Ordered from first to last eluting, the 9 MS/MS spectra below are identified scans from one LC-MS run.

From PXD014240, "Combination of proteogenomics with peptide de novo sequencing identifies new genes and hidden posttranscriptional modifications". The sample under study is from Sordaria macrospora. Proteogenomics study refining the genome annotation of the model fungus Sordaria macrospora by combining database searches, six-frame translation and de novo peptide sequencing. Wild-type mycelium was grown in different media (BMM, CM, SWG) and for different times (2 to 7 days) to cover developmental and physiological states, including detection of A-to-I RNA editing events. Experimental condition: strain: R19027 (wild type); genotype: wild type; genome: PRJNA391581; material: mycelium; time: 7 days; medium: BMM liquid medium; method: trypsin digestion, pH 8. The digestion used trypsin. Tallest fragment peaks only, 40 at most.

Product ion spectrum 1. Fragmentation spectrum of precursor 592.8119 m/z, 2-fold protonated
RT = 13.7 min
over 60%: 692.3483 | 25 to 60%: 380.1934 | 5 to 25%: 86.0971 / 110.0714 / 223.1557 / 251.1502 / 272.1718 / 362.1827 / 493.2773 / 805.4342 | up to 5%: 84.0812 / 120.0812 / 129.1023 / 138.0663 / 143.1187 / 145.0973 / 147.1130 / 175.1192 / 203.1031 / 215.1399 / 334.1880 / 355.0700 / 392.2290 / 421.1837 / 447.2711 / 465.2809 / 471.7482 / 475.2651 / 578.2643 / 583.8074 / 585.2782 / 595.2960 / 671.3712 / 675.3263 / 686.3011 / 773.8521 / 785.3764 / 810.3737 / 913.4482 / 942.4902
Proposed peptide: ELHLPGHEPR, probability 99%
Elemental formula: C52H81N17O15
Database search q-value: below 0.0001
Protein match: AMP deaminase (SMACR_00470, A0A8S8ZX47)
Order taken from the database: E1-L2, G6-E8
Assignments: 86.0971 is immonium L/I, 110.0714 is immonium H, 175.1192 is y1, 215.1399 is a2, 223.1557 is internal-LH-CO, 251.1502 is internal-LH, 272.1718 is y2, 362.1827 is b3-H2O, 380.1934 is b3, 421.1837 is internal-PGHE, 465.2809 is a4, 471.7482 is y8^2, 475.2651 is b4-H2O, 493.2773 is b4, 578.2643 is y5-NH3, 583.8074 is parent-H2O^2, 595.2960 is y5, 675.3263 is y6-NH3, 692.3483 is y6, 805.4342 is y7, 913.4482 is b8, 942.4902 is y8

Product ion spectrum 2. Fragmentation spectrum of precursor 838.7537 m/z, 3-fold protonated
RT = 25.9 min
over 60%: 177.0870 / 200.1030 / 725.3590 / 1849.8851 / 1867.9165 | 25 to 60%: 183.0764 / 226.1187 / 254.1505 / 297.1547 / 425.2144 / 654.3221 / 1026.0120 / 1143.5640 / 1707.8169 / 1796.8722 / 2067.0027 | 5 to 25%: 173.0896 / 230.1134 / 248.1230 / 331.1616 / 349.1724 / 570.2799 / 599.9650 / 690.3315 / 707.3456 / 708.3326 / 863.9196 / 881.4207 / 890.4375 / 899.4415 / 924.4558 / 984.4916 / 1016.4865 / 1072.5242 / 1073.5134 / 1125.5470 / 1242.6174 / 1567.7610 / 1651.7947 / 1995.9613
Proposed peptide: AQPQAQTQAPTKGTTEQTGAAVTASA, probability 90%
Elemental formula: C103H172N32O41
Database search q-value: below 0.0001
Protein match: RRM domain-containing protein (SMACR_04785, A0A8S9A4D6)
Order taken from the database: A1-Q2, A5-T7, Q8-A9, P10-T18, G19-A20, S25-A26
Assignments: 177.0870 is y2, 183.0764 is b2-NH3, 200.1030 is b2, 226.1187 is internal-QP, 230.1134 is y3-H2O, 248.1230 is y3, 297.1547 is b3, 331.1616 is y4-H2O, 349.1724 is y4, 425.2144 is b4, 654.3221 is internal-PQAQTQ, 707.3456 is b7-H2O, 708.3326 is b7-NH3, 725.3590 is b7, 924.4558 is b9, 1125.5470 is b23-NH3^2, 1849.8851 is b18-H2O, 1867.9165 is b18, 1995.9613 is b20, 2067.0027 is b21

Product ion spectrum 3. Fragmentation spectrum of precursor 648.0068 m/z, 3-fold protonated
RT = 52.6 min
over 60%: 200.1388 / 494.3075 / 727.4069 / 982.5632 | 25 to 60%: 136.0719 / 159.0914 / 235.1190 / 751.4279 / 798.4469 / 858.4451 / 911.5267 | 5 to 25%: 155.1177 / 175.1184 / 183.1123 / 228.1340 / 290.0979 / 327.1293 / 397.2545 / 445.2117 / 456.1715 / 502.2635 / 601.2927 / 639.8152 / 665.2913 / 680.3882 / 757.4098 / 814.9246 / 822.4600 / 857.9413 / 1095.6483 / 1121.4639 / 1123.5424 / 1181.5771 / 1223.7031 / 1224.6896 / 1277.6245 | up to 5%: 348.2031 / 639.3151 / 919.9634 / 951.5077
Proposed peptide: NLSDSMAQIALAPKPTER, probability 99%
Elemental formula: C82H140N24O28S
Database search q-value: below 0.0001
Protein match: HECT-type E3 ubiquitin transferase (SMACR_06263, A0A8S8ZDN5)
Order taken from the database: N1-L2, S3-A7, P13-K14, P15-E17
Assignments: 175.1184 is y1, 200.1388 is a2, 228.1340 is b2, 290.0979 is internal-SDS, 502.2635 is y4, 727.4069 is y6, 798.4469 is y7, 857.9413 is y16^2, 911.5267 is y8, 982.5632 is y9, 1095.6483 is y10, 1223.7031 is y11
Probable co-eluting peptide: YGPSLM(+15.99)PGGDEAAWPHIK, 3+, precursor 647.98. Ions: 397.2545 is y3, 494.3075 is y4, 665.2913 is b6, 680.3882 is y5, 751.4279 is y6, 822.4600 is y7, 951.5077 is y8, 1123.5424 is y10, 1277.6245 is y12

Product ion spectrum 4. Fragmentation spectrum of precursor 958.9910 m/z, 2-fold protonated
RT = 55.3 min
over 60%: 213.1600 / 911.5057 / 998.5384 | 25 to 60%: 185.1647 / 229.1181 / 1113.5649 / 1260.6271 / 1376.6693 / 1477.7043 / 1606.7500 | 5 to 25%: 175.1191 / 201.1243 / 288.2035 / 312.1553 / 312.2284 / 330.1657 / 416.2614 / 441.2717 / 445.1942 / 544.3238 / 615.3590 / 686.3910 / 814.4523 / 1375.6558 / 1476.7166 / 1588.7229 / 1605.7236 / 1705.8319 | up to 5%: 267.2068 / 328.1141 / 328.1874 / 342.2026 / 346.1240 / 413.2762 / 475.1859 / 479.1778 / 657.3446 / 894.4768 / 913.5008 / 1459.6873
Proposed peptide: LVVETDFDSPQAAQQIR, probability 99%
Elemental formula: C83H133N23O29
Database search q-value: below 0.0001
Protein match: Presequence protease, mitochondrial (SMACR_03968, A0A8S9A362)
Order taken from the database: L1-V2
Assignments: 175.1191 is y1, 185.1647 is a2, 201.1243 is internal-VE-CO, 213.1600 is b2, 229.1181 is internal-VE, 288.2035 is y2, 312.1553 is internal-VET-H2O, 312.2284 is b3, 328.1141 is internal-ETD-H2O, 328.1874 is internal-VVE, 330.1657 is internal-VET, 346.1240 is internal-ETD, 413.2762 is a4, 416.2614 is y3, 441.2717 is b4, 445.1942 is internal-VETD, 479.1778 is internal-TDFD, 544.3238 is y4, 615.3590 is y5, 657.3446 is b6, 686.3910 is y6, 814.4523 is y7, 894.4768 is y8-NH3, 911.5057 is y8, 998.5384 is y9, 1113.5649 is y10, 1260.6271 is y11, 1375.6558 is y12, 1459.6873 is y13-NH3, 1476.7166 is y13, 1588.7229 is y14-NH3

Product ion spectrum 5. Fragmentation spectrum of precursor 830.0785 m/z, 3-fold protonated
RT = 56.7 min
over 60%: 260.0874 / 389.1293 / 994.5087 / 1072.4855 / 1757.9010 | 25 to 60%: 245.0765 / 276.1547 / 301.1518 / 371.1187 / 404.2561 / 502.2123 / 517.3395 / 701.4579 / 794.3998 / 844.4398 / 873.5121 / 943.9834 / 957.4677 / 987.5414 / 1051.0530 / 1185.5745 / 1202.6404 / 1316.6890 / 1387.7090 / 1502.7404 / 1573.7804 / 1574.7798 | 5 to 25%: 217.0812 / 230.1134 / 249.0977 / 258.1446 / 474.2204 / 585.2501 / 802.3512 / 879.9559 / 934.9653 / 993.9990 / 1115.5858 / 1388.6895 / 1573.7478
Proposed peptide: SGDELTQALADANSQNGDAILKEK, probability 99%
Elemental formula: C102H170N30O42
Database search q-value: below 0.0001
Protein match: Uncharacterized protein (SMACR_05372, A0A8S8ZPP8)
Order taken from the database: S1-D3, T6-Q7, G17-D18, A19-I20, E23-K24
Assignments: 217.0812 is internal-DE-CO, 230.1134 is internal-TQ, 245.0765 is internal-DE, 258.1446 is y2-H2O, 260.0874 is b3, 276.1547 is y2, 301.1518 is internal-TQA, 371.1187 is b4-H2O, 389.1293 is b4, 404.2561 is y3, 474.2204 is a5, 502.2123 is b5, 517.3395 is y4, 585.2501 is b6-H2O, 701.4579 is y6, 802.3512 is b8, 873.5121 is y8, 934.9653 is y18-NH3^2, 987.5414 is y9, 993.9990 is y19^2, 1115.5858 is y10, 1202.6404 is y11, 1316.6890 is y12, 1387.7090 is y13, 1502.7404 is y14, 1573.7804 is y15, 1574.7798 is y15 iso1, 1757.9010 is y17
Probable co-eluting peptide: EESEIDYSNLDFAK, 2+, precursor 830.37. Ions: 794.3998 is y7, 957.4677 is y8, 1072.4855 is y9, 1185.5745 is y10

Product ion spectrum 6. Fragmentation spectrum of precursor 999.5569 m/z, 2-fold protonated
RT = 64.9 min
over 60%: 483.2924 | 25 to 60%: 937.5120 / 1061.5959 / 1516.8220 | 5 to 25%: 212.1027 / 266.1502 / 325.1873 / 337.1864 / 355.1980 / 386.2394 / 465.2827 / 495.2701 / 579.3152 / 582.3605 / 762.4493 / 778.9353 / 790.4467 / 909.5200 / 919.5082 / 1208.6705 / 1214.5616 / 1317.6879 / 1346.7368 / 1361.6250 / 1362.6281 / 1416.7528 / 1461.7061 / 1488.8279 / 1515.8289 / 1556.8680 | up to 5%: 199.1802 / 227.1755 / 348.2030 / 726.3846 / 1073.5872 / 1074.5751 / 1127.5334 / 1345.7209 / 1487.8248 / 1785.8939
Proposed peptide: ILSEPLHFPGPEVVPPAAK, probability 90%
Elemental formula: C95H148N22O25
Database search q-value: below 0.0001
Protein match: non-specific serine/threonine protein kinase (SMACR_00815, A0A8S8ZXH6)
Order taken from the database: S3-L6, P9-E12, P16-K19
Assignments: 199.1802 is a2, 227.1755 is b2, 266.1502 is internal-PPA, 337.1864 is internal-PPAA, 348.2030 is internal-PLH, 386.2394 is y4, 483.2924 is y5, 495.2701 is internal-PLHF, 579.3152 is internal-PGPEVV, 582.3605 is y6, 762.4493 is a7, 790.4467 is b7, 909.5200 is a8, 919.5082 is b8-H2O, 937.5120 is b8, 1061.5959 is y11, 1073.5872 is b10-H2O, 1208.6705 is y12, 1317.6879 is b12, 1345.7209 is y13, 1416.7528 is b13, 1487.8248 is a14, 1488.8279 is a14 iso1, 1515.8289 is b14

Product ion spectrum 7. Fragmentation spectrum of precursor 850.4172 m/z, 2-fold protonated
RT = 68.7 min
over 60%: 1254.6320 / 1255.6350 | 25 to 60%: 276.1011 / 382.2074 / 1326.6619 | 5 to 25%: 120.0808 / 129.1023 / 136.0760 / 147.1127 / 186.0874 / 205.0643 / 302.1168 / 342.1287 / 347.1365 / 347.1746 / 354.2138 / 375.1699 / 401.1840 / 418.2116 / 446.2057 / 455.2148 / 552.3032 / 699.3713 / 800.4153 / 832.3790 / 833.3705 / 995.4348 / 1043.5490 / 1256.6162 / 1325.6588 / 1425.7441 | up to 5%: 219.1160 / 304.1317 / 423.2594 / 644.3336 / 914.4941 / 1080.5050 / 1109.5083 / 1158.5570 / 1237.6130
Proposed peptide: AGM(+15.99)VAPDEITFEYLK, probability 99%
Elemental formula: C77H118N16O25S
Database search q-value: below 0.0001
Protein match: 3-isopropylmalate dehydratase (SMACR_01760, A0A8S8ZY95)
Order taken from the database: A1-M3, P6-I9, Y13-L14
Assignments: 120.0808 is immonium F, 129.1023 is y1-H2O, 136.0760 is immonium Y, 147.1127 is y1, 276.1011 is b3, 304.1317 is internal-GM(+15.99)V, 342.1287 is internal-PDE, 347.1746 is a4, 375.1699 is b4, 382.2074 is b5-CH4SO, 418.2116 is a5, 423.2594 is y3, 446.2057 is b5, 455.2148 is internal-PDEI, 552.3032 is y4, 699.3713 is y5, 800.4153 is y6, 1254.6320 is y10, 1255.6350 is y10 iso1, 1325.6588 is y11, 1326.6619 is y11 iso1

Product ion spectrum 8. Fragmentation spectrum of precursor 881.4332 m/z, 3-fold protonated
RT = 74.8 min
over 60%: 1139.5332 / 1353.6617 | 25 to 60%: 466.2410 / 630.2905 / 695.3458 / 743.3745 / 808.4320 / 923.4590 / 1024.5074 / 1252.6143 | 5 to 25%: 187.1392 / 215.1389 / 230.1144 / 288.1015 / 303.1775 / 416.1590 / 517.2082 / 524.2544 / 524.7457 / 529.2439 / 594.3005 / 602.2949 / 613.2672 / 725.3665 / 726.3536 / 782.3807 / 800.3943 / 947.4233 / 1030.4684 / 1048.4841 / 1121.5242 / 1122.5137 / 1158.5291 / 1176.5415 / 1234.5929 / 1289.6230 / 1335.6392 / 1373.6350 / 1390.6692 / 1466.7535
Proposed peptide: TPM(+15.99)NGIIGM(+15.99)TQLTLDTDLTQYQR, probability 98%
Elemental formula: C111H184N30O40S2
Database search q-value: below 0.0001
Protein match: histidine kinase (SMACR_00616, A0A8S8ZHC5)
Order taken from the database: T1-G5, Q22-R23
Assignments: 215.1389 is internal-LT, 230.1144 is internal-TQ, 303.1775 is y2, 416.1590 is internal-PM(+15.99)NG, 466.2410 is y3, 517.2082 is b5, 529.2439 is internal-PM(+15.99)NGI, 594.3005 is y4, 602.2949 is a6, 613.2672 is b6-NH3, 630.2905 is b6, 695.3458 is y5, 725.3665 is b7-H2O, 726.3536 is b7-NH3, 743.3745 is b7, 782.3807 is b8-H2O, 800.3943 is b8, 808.4320 is y6, 923.4590 is y7, 947.4233 is b9, 1024.5074 is y8, 1030.4684 is b10-H2O, 1048.4841 is b10, 1121.5242 is y9-H2O, 1122.5137 is y9-NH3, 1139.5332 is y9, 1158.5291 is b11-H2O, 1176.5415 is b11, 1234.5929 is y10-H2O, 1252.6143 is y10, 1289.6230 is b12, 1353.6617 is y11, 1373.6350 is b13-NH3, 1390.6692 is b13, 1466.7535 is y12

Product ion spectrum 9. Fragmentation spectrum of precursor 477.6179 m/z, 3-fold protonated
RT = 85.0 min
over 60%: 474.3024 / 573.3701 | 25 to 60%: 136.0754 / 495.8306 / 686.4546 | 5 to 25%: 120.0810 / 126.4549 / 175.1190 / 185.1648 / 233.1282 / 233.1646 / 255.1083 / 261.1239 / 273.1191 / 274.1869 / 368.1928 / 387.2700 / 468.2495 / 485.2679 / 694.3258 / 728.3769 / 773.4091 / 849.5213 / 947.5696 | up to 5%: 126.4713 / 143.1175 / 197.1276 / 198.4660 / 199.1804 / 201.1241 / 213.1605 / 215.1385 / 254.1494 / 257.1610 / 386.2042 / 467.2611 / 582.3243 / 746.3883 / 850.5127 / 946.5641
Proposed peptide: NGTLVPYIVSLVR, probability 99%
Elemental formula: C66H111N17O18
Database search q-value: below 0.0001
Protein match: AAA+ ATPase domain-containing protein (SMACR_02851, A0A8S8ZX32)
Order taken from the database: N1-T3
Assignments: 136.0754 is immonium Y, 175.1190 is y1, 185.1648 is internal-LV-CO, 197.1276 is internal-VP, 201.1241 is internal-SL, 213.1605 is internal-LV, 215.1385 is internal-TL, 233.1282 is internal-PY-CO, 255.1083 is b3-H2O, 257.1610 is y2-NH3, 261.1239 is internal-PY, 273.1191 is b3, 274.1869 is y2, 368.1928 is b4-H2O, 386.2042 is b4, 387.2700 is y3, 467.2611 is b5-H2O, 468.2495 is b5-NH3, 474.3024 is y4, 485.2679 is b5, 573.3701 is y5, 582.3243 is b6, 686.4546 is y6, 849.5213 is y7, 946.5641 is y8